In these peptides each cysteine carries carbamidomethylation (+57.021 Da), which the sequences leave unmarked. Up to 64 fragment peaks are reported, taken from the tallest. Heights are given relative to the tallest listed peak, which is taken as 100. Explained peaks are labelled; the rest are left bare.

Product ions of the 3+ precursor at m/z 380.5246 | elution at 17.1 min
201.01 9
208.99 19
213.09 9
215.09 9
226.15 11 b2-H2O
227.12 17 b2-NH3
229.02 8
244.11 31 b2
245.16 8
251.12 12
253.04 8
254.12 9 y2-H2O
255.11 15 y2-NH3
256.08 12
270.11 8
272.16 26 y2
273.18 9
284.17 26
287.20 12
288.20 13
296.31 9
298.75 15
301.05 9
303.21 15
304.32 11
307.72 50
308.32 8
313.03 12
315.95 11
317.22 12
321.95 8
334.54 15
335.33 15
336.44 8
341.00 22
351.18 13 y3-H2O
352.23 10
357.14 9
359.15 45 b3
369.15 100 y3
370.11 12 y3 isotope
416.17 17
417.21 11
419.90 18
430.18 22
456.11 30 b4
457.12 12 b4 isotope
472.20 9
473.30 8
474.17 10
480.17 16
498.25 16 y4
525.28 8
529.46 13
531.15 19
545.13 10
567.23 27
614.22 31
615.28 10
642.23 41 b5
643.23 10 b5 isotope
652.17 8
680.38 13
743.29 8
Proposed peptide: SRDPWEPPR
Confidence: 90%
Cleavages seen: 6 of 8
Observed mass: 1138.552 Da
Residues whose order the peaks leave open: S1-R2, P8-R9

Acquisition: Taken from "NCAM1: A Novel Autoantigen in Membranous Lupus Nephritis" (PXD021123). The analysed material came from Homo sapiens. Digestion was done with trypsin. Which instrument? Orbitrap Fusion Lumos. Fragments were measured at unit resolution, so match them within 0.5 m/z.